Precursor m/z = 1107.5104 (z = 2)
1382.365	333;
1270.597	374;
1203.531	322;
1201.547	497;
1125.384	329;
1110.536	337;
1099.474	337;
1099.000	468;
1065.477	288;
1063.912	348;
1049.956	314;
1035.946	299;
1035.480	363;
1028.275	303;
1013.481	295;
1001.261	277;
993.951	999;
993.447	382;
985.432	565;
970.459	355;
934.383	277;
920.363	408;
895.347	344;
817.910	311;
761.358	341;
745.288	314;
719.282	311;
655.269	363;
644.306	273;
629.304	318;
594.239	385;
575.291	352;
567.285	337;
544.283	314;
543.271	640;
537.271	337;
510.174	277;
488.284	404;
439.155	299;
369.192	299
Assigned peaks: 543.271: y4, 644.306: y5, 1201.547: y9, 993.447: y16++, 1013.481: b9, 537.271: b5-H2O, 1099.000: precursor-NH3++
Leading candidate: LDPQTLDTEQQWDTPC[Propionamide]PR
Match probability: 60%
Close rivals: something else (prob. 40%)
Observed mass: 2213.006 Da

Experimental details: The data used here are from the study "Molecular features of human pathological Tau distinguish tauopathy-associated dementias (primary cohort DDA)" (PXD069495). The sample under study is from Homo sapiens. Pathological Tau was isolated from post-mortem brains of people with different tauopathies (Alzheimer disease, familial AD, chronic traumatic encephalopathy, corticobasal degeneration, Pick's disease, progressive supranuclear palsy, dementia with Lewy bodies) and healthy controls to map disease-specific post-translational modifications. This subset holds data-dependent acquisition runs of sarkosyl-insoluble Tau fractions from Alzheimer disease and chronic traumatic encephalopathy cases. Recorded for this sample: material: cerebral cortex; clinical group: chronic traumatic encephalopathy; extract: sarkosyl-insoluble fraction. The protease here was trypsin. The measurements were made on timsTOF Pro.